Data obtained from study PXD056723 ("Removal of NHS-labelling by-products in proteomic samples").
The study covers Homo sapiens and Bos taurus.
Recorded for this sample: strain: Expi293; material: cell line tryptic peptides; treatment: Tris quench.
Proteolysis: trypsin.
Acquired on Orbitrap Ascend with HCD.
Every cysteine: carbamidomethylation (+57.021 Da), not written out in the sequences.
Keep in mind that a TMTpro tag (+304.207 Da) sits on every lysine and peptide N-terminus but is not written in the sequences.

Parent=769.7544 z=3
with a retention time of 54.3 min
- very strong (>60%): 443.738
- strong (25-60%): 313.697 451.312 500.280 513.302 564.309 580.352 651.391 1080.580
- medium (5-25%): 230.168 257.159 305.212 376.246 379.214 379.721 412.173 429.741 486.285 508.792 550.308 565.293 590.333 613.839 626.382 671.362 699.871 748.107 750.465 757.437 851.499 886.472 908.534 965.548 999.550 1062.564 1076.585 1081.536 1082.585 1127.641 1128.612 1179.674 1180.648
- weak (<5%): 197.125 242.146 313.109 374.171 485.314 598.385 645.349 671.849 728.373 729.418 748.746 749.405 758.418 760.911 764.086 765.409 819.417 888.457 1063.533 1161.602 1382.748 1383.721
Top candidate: AHLM[+15.9949]EVQVNGGTVAEK (prob. 0.99)
Mods: oxidation on M4 | Monoisotopic mass: 2306.2550 Da | Share of listed intensity explained: 36% | Taxon: Bos taurus | Neutral mass: 2306.241 Da | Order not fixed by the main ion series: M4-Q7, V8-N9
Matched peaks: b2++ (257.159) | cleaved tag (305.212) | b3++ (313.697) | b1 (376.246) | y1 (451.312) | a2 (485.314) | b2 (513.302) | b7++ (565.293) | y2 (580.352) | a3 (598.385) | b3 (626.382) | y10-NH3++ (645.349) | y3 (651.391) | b9++ (671.849) | y4 (750.465) | p-NH3+++ (764.086) | y5 (851.499) | y6 (908.534) | y7 (965.548) | y8-NH3 (1062.564)